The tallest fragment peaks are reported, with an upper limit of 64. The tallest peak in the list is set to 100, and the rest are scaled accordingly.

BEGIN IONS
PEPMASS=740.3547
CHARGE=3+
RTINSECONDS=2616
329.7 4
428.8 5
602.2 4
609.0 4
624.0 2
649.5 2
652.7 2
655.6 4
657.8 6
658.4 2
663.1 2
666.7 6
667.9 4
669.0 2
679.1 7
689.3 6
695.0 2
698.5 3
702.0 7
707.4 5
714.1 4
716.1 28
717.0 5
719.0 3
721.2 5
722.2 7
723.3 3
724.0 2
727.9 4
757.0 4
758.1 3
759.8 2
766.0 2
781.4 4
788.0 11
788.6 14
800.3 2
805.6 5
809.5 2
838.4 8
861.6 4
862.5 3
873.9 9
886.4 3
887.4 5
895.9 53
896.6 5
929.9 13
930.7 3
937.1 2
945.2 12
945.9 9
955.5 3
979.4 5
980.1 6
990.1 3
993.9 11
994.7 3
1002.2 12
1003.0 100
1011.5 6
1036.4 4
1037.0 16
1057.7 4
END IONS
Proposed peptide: DVDVDNGFHM[+15.9949]WVVSDNLLK (confident, 99%)
Molecular formula: C98H147N25O32S; Calculated mass: 2218.0365 Da; Explained intensity: 51%; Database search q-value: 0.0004; Source protein: Aspartate-semialdehyde dehydrogenase (asd, A0A2T5IRF1); Residues whose order the peaks leave open: D1-V2, G7-V12, S14-L18
Assigned peaks: 689.3: y6 | 716.1: b12²⁺ | 781.4: y13²⁺ | 788.6: y7 | 838.4: y14²⁺ | 895.9: y15²⁺ | 945.2: y16²⁺ | 993.9: y17-H2O²⁺ | 1003.0: y17²⁺ | 1037.0: b18²⁺

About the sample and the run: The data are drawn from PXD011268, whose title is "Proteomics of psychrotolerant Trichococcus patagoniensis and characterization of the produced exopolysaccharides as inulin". The sample was prepared from Trichococcus patagoniensis. Enzyme: trypsin. Instrument: LTQ Orbitrap (fragmentation by CID). Low-resolution MS/MS; allow 0.5 m/z on fragment masses.